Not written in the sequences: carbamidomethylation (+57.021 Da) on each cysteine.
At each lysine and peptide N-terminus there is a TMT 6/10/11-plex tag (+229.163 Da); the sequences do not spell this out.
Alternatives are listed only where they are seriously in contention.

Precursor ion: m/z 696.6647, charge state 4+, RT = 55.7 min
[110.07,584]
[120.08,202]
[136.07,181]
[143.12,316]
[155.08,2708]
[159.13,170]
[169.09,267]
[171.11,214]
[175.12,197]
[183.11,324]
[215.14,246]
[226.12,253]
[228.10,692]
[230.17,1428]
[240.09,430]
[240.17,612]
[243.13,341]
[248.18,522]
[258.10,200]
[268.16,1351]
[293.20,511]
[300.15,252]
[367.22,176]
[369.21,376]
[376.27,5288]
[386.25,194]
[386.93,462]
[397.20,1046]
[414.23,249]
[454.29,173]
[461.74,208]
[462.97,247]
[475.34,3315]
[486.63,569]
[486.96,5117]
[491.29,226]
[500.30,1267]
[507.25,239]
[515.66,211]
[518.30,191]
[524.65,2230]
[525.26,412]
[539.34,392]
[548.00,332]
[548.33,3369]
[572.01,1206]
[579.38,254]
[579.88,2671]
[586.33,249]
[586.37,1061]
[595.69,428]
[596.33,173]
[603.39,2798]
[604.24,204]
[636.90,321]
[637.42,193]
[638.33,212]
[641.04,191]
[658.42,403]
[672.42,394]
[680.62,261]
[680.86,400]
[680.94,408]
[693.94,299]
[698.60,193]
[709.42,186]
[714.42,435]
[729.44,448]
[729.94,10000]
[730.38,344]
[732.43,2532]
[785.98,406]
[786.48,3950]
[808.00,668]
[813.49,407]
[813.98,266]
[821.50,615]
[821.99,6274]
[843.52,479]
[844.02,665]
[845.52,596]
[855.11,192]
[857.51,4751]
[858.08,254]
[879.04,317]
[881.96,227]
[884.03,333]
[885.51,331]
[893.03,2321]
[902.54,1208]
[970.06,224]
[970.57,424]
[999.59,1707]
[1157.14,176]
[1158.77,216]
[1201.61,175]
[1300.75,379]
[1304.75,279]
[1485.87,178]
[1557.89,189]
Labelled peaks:
376.27: y(1)
475.34: y(2)
603.39: y(3)
732.43: y(4)
845.52: y(5)
902.54: y(6)
999.59: y(7)
500.30: y(7)^2
1158.77: b(4)
579.88: b(4)^2
386.93: b(4)^3
636.90: b(5)^2
672.42: b(6)^2
729.94: b(7)^2
486.96: b(7)^3
786.48: b(8)^2
524.65: b(8)^3
821.99: b(9)^2
548.33: b(9)^3
857.51: b(10)^2
572.01: b(10)^3
893.03: b(11)^2
595.69: b(11)^3
970.06: b(13)^2
586.37: y(3)-17
714.42: y(4)-18
885.51: y(6)-17
491.29: y(7)-18^2
813.49: b(9)-17^2
884.03: b(11)-18^2
143.12: int GL-28
155.08: int PG
169.09: int AP
171.11: int GL
215.14: int LE-28
226.12: int APG
240.09: int EQ-18
243.13: int LE
258.10: int EQ
268.16: int PGL
300.15: int ADL
397.20: int PGLE
525.26: int PGLEQ
230.17: whole tag
970.57: b(13)^2 M+1
Peptide: KKVDNADLAAAPGLEQVK, 99%
PTMs: only the fixed ones
Elemental formula: C113[13C]16H219N27[15N]4O35
Precursor error: -15.5 ppm
Cleavages seen: 14 of 17
Order taken from the database: K1-D4

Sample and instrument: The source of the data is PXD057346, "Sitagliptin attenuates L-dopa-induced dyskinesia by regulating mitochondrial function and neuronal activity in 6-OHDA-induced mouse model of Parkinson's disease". The sample originates from Mus musculus. Sample details: run type: fraction series; material: striatum; mixed conditions: vehicle + L-dopa and sitagliptin + L-dopa; fraction: fraction 11. The sample was digested using trypsin. How were the spectra acquired? On Orbitrap Exploris 240, using HCD.